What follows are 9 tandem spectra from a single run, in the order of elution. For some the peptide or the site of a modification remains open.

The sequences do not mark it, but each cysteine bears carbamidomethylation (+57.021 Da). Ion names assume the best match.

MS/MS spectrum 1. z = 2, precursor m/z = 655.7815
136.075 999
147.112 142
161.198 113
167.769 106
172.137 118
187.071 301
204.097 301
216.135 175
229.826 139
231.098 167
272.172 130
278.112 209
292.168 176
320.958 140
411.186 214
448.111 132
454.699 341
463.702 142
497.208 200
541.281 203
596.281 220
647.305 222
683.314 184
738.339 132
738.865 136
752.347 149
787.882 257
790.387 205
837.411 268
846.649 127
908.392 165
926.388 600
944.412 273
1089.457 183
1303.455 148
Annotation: -
Proposed peptide: unassigned

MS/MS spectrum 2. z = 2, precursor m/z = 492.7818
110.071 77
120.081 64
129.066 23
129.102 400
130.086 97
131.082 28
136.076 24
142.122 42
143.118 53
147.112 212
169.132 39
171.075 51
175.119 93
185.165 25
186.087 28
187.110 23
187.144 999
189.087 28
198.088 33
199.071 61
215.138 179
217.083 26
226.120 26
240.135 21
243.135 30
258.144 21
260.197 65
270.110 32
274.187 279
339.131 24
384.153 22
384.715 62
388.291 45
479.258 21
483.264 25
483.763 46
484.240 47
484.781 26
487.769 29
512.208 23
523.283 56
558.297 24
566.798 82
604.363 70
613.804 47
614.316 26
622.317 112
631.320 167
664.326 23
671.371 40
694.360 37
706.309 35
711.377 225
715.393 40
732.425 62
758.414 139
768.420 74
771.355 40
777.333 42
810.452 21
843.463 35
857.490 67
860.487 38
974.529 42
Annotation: -
Proposed peptide: no confident match
A peptide near this m/z would explain some peaks: TIESANQQTDKLK, charge 3, m/z 492.59; its peaks: y1 147.112, b2 215.138, y2 260.197, y3 388.291, y5 604.363, y6 732.425, y7 860.487, y8 974.529

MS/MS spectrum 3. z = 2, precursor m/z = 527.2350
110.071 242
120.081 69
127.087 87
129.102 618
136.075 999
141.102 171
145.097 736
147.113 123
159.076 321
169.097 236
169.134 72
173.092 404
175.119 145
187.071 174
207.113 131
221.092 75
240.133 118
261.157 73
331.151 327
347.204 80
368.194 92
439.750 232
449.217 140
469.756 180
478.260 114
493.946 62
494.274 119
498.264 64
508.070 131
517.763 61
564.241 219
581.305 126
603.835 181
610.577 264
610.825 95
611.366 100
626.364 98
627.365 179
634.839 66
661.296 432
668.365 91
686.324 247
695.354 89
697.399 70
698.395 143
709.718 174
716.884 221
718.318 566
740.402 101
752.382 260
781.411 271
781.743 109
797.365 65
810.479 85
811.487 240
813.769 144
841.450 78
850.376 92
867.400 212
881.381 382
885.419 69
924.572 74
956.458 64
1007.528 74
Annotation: -
Proposed peptide: no confident match

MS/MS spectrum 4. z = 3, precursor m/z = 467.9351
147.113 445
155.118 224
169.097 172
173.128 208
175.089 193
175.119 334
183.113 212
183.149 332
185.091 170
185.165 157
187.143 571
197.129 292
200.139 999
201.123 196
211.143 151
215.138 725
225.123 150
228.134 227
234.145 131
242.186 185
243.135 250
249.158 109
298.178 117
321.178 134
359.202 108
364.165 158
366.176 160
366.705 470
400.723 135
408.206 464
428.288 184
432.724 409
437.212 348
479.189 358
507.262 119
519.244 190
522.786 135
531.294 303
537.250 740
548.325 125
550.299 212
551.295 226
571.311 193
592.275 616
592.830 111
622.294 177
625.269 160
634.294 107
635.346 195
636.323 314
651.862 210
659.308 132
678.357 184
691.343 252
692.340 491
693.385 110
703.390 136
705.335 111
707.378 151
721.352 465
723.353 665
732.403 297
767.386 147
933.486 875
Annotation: -
Proposed peptide: unknown

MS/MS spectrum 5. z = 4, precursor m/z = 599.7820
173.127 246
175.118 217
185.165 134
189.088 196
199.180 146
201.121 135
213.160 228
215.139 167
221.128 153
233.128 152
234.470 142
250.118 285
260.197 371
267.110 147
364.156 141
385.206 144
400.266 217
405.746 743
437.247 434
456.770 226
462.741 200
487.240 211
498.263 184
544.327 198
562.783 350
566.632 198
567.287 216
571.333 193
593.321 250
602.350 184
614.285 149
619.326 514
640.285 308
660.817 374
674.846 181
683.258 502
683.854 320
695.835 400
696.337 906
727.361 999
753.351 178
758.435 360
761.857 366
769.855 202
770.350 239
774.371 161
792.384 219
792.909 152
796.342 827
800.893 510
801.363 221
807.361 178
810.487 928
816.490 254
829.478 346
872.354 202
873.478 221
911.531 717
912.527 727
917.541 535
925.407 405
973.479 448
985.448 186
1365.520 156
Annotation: -
Proposed peptide: unidentified

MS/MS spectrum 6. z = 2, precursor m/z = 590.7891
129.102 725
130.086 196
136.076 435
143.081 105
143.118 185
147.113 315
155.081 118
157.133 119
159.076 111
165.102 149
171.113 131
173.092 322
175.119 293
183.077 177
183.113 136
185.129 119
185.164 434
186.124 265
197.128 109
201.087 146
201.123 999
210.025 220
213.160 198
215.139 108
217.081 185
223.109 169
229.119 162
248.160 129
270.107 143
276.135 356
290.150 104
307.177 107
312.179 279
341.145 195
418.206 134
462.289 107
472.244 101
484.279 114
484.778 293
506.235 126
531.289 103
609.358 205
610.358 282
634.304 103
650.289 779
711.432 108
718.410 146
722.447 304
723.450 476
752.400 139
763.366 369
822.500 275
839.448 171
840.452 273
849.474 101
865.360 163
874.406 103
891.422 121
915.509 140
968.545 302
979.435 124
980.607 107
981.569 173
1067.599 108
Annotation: -
Proposed peptide: unknown

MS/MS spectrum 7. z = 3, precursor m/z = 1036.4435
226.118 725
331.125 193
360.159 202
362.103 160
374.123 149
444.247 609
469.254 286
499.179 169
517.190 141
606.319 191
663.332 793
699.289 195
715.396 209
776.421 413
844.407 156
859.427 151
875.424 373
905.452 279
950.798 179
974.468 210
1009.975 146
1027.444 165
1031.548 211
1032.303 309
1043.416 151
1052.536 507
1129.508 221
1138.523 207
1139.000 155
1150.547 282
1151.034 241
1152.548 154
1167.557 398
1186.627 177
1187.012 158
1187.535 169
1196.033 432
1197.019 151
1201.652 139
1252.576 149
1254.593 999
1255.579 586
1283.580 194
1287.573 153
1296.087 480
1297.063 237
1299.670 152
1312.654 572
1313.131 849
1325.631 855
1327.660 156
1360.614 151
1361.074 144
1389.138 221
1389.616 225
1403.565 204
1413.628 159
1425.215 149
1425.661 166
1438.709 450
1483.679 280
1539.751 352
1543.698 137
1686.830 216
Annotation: -
Proposed peptide: unknown

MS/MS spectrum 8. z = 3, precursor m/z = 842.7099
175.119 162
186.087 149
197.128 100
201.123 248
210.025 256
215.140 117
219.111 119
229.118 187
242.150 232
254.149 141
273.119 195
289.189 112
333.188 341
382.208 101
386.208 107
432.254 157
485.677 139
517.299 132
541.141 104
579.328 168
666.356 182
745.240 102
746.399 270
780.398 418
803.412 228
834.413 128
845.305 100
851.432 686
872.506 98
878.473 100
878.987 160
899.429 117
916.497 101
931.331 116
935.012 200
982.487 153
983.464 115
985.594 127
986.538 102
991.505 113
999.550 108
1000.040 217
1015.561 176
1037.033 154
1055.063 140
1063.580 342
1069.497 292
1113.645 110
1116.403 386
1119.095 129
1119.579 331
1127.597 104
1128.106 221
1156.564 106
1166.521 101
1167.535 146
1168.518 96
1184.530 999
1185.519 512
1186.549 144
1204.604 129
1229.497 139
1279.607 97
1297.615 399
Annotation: -
Proposed peptide: unidentified

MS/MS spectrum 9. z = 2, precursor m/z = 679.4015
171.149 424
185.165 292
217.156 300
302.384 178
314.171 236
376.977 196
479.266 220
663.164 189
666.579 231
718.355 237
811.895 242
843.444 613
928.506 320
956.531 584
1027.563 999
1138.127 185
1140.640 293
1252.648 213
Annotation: -
Proposed peptide: unknown

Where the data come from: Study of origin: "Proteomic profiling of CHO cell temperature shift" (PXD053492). Species of origin: Cricetulus griseus. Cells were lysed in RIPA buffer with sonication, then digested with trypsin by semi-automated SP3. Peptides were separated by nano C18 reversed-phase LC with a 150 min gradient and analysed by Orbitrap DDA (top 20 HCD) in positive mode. Sample details: strain: CHO-K1 (monoclonal antibody producing); material: cells; medium: SFM-II; treatment: 37 °C (no shift). Proteins were subjected to digestion with trypsin. Data were collected with HCD fragmentation on Orbitrap Eclipse.